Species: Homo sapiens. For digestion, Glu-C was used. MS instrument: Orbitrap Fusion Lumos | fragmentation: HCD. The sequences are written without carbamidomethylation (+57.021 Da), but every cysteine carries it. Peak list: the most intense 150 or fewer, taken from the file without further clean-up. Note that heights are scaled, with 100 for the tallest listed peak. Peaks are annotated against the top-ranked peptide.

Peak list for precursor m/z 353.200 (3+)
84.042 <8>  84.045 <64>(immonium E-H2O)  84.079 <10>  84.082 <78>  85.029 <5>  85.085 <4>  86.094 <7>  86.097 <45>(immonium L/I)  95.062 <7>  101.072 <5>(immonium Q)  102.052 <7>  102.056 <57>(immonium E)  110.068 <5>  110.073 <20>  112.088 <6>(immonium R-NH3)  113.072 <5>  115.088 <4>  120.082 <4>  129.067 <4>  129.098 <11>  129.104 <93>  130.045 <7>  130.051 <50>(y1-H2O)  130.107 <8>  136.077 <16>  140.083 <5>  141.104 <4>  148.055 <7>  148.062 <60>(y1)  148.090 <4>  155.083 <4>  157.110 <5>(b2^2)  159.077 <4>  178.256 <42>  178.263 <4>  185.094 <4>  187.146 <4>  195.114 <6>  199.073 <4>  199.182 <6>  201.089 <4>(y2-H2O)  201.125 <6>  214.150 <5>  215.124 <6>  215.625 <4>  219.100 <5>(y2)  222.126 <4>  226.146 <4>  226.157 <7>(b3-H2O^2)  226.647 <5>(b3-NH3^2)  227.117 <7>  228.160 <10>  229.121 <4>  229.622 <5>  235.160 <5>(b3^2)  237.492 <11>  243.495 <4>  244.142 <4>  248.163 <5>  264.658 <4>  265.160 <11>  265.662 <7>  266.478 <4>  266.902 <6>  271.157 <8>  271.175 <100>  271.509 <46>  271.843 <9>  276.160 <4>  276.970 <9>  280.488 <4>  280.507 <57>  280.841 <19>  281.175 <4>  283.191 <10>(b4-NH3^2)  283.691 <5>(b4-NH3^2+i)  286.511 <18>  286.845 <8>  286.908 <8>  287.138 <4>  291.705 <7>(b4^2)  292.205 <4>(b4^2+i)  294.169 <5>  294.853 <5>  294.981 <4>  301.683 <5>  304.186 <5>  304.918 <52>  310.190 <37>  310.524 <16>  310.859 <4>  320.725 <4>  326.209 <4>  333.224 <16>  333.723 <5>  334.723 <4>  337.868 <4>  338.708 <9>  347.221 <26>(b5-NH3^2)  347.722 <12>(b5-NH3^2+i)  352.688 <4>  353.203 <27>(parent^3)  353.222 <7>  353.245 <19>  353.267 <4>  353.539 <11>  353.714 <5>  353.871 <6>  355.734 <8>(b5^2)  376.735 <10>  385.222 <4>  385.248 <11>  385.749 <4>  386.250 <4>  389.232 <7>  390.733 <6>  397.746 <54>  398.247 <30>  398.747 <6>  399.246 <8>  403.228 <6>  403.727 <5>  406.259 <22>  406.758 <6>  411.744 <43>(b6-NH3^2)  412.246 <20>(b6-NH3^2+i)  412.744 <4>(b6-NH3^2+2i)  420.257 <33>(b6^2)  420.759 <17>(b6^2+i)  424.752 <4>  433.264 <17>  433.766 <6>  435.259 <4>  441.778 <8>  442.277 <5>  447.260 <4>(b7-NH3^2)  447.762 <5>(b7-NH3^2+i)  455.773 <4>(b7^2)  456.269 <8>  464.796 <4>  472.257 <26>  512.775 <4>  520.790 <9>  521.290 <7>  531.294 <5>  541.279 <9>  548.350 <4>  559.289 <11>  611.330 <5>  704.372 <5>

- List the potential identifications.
  RRRLQEAE, probability 0.99

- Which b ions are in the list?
  b2, b3, b4, b5, b6 and b7.